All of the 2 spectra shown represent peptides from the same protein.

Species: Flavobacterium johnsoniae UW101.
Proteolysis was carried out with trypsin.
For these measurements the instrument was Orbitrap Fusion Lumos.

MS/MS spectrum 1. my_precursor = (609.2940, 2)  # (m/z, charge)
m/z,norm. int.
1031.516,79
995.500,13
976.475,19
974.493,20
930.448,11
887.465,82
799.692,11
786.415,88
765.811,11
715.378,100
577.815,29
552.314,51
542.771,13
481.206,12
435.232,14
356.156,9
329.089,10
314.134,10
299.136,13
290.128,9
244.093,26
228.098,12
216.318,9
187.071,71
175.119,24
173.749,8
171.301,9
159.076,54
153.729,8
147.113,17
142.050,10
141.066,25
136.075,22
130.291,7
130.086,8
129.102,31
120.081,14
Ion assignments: y5 at 715.378 | y6 at 786.415 | y7 at 887.465 | y9 at 1031.516 | b2 at 187.071 | a2 at 159.076 | y4 at 552.314 | b3 at 244.093 | y1 at 175.119 | imm. Y at 136.075 | y8 at 974.493 | y7-H2O 2+ at 435.232
Peptide call: GEGSTAYTYIR
ID confidence: 99%

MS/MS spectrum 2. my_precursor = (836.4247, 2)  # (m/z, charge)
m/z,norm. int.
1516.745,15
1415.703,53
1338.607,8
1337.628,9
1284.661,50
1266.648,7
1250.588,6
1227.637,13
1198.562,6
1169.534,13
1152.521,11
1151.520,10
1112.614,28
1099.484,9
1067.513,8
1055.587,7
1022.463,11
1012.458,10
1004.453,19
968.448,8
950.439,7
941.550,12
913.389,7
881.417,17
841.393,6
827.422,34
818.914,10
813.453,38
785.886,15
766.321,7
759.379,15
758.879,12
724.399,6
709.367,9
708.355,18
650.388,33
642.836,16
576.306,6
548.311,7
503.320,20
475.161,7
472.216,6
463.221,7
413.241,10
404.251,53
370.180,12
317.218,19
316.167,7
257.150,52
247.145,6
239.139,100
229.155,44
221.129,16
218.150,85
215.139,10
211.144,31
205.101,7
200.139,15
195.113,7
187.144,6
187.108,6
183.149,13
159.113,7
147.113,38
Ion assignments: b2-H2O at 239.139 | y2 at 218.150 | y4 at 404.251 | y13 at 1415.703 | b2 at 257.150 | y12 at 1284.661 | a2 at 229.155 | y1 at 147.113 | y7 at 813.453 | precursor-H2O 2+ at 827.422 | y6 at 650.388 | y10 at 1112.614 | y5 at 503.320 | b9-H2O at 1004.453 | y3 at 317.218 | y13 2+ at 708.355 | y12 2+ at 642.836 | y2-H2O at 200.139 | y14 2+ isotope at 759.379 | y14 at 1516.745 | b10 at 1169.534 | y11 at 1227.637 | y14 2+ at 758.879 | y8 at 941.550 | b3-H2O at 370.180 | b9 at 1022.463 | b10-H2O isotope at 1152.521 | b10-H2O at 1151.520 | b12-H2O at 1337.628 | b12-NH3 at 1338.607 | VS-CO internal at 159.113 | y9 at 1055.587 | y12-H2O at 1266.648 | b8-H2O at 841.393 | b11-H2O at 1250.588 | VS internal at 187.108 | FV internal at 247.145
Peptide call: [Acetyl]-LTMGDGNKYFVSVAK
ID confidence: 85%
Alternative assignments: something else - 15%

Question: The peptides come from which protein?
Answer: Uncharacterized protein (Fjoh_5040, A5F9T6).

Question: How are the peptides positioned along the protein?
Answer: GEGSTAYTYIR (87-97), LTMGDGNKYFVSVAK (179-193).

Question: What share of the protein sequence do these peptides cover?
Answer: 26 of its 194 residues (13%).